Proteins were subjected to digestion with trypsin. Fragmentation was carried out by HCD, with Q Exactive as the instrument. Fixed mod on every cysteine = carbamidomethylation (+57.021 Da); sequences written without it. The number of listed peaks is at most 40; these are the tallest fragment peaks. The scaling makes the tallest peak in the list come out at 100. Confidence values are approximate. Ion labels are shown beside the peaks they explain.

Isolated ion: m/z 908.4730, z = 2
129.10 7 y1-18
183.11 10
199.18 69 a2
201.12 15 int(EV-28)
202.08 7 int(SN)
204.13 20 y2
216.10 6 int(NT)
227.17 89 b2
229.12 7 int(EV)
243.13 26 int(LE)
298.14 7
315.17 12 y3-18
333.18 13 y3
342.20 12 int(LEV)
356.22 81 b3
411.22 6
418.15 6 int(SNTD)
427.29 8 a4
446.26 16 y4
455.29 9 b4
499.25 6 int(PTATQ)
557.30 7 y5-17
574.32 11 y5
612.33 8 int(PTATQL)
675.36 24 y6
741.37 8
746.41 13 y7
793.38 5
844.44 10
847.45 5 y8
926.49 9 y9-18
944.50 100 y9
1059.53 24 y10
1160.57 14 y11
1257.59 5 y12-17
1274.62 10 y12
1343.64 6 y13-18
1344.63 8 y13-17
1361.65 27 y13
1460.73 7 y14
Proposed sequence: ILEVSNTDPTATQLEGK (99%)
Modifications: none | Elemental formula: C77H130N20O30 | Error: +2.9 ppm | Share of listed intensity explained: 94% | Bonds covered: 14 of 16 | Order not fixed by the main ion series: G16-K17